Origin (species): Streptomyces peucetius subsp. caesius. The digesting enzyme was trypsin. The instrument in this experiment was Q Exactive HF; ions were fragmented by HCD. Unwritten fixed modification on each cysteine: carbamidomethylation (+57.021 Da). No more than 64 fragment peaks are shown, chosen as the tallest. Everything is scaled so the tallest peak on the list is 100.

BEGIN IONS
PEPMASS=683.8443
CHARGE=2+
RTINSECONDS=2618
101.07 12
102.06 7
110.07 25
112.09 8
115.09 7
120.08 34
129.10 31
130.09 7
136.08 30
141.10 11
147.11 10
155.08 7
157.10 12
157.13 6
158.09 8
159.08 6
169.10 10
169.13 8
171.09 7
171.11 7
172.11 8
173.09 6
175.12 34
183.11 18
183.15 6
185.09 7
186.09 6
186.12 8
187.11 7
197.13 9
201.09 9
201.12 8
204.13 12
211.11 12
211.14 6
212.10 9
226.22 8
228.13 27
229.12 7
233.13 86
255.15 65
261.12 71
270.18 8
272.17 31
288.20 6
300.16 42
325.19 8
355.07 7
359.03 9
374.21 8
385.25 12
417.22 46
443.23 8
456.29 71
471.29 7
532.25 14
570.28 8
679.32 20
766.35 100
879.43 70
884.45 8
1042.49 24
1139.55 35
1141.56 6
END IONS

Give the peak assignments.
y1	175.12
y4	417.22
y5	532.25
y6	679.32
y7	766.35
y8	879.43
y9	1042.49
y10	1139.55
y10++	570.28
b2	228.13
b3	325.19
y1-NH3	158.09
b2-NH3	211.11
int. PYI	374.21
imm. R-NH3	112.09
imm. F	120.08
imm. Y	136.08

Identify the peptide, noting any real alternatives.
{"LNPYISFDGNAR": 0.99}

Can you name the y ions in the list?
y1, y4, y5, y6, y7, y8, y9 and y10.